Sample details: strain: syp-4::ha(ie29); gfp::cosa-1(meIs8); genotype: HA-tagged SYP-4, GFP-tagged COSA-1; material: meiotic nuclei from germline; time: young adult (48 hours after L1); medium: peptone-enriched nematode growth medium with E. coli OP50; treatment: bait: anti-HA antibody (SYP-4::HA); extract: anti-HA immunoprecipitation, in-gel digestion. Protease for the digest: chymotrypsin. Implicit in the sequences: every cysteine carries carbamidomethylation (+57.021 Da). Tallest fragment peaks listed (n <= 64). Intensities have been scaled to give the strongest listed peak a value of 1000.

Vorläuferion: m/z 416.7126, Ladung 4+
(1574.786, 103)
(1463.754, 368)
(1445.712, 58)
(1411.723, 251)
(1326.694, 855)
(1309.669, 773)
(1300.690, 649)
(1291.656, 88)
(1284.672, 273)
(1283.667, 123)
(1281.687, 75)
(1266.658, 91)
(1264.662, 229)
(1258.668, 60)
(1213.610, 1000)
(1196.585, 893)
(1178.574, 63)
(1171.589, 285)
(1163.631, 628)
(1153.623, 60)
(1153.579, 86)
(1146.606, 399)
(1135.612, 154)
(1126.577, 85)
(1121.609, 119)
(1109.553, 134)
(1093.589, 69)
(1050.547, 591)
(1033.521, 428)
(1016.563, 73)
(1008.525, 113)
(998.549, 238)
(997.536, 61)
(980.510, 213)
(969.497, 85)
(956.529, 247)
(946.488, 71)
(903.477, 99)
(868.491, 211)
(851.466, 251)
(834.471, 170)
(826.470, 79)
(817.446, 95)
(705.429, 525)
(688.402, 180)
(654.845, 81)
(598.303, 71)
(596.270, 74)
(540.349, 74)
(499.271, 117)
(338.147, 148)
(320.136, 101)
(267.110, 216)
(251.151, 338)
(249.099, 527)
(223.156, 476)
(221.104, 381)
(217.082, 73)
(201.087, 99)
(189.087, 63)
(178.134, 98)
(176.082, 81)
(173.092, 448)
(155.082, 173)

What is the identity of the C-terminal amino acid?
That is tyrosine (Y).

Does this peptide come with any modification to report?
None to report.

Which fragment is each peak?
mz,ion
1213.610,y_9+
1196.585,y_9-NH3+
1326.694,y_10+
1309.669,y_10-NH3+
173.092,a_2+
1463.754,y_11+
851.466,y_6-NH3+
980.510,y_7-NH3+
868.491,y_6+
338.147,b_3+
1109.553,y_8-NH3+
499.271,y_7++
1574.786,y_12-H2O+
320.136,b_3-H2O+
201.087,b_2+
1126.577,y_8+
654.845,y_10-H2O++
540.349,int(ARRR)
598.303,y_9-H2O++
997.536,y_7+

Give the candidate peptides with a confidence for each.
{"AEHLSEEARRRFY": 0.99}

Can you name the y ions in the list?
y6, y7, y8, y9, y10 and y11.

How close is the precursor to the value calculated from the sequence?
Calculated m/z 416.7129 implies an error of -0.8 ppm.